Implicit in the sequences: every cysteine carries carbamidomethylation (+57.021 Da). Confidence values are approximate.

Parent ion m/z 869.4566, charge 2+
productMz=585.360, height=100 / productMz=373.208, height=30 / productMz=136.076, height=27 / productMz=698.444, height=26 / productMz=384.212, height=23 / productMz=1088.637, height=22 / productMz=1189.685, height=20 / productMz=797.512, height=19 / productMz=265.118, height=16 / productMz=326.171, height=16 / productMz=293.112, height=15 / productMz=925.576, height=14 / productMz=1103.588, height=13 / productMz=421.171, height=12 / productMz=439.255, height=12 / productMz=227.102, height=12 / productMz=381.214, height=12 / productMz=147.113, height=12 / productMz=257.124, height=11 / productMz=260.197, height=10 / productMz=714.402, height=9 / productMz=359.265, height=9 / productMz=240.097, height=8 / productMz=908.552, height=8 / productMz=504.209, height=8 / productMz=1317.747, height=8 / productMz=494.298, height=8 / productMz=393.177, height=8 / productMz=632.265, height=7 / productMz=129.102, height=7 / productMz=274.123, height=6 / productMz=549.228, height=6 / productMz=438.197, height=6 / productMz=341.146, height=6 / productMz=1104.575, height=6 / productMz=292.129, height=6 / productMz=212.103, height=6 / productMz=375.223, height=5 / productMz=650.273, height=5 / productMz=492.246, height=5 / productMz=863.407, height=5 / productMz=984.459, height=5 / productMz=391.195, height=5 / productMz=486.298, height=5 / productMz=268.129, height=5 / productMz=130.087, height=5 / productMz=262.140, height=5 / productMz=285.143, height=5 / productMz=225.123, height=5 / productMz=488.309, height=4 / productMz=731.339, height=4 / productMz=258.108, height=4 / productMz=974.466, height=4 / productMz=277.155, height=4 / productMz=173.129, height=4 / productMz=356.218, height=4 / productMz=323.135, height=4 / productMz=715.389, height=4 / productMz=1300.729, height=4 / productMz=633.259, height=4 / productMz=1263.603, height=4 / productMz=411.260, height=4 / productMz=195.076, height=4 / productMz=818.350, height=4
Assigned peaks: 129.10 = y1-H2O, 130.09 = y1-NH3, 136.08 = immonium Y, 147.11 = y1, 227.10 = internal PE, 240.10 = internal EQ-H2O, 257.12 = internal QQ, 258.11 = internal EQ, 260.20 = y2, 265.12 = a2, 292.13 = internal YQ, 293.11 = b2, 326.17 = internal PEV, 359.27 = y3, 391.20 = internal YQV, 393.18 = a3, 421.17 = b3, 439.26 = internal VIPE, 488.31 = y4, 492.25 = internal TYQV, 549.23 = b4, 585.36 = y5, 632.27 = b5-H2O, 633.26 = b5-NH3, 650.27 = b5, 698.44 = y6, 714.40 = y12-H2O++, 797.51 = y7, 908.55 = y8-NH3, 925.58 = y8, 1088.64 = y9, 1189.69 = y10, 1300.73 = y11-NH3, 1317.75 = y11
Rank 1: YEQQTYQVIPEVIK - high
Chemical formula: C80H124N18O25
Calculated monoisotopic mass: 1736.8985 Da
Precursor error: +0.1 ppm
Explained intensity: 69%
Backbone bonds with an ion: 12 of 13
Protein: Eukaryotic translation initiation factor 3 subunit L (EIF3L, Q9Y262)
Neutral mass: 1736.899 Da
Order taken from the database: Y1-E2

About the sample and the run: Origin (species): Homo sapiens. Experimental condition: run type: fraction series; strain: Hep3B; material: cells; health: hepatocellular carcinoma; method: Q Exactive, data-dependent LC-MS/MS; fraction: fraction 3. Fragmentation was carried out by HCD.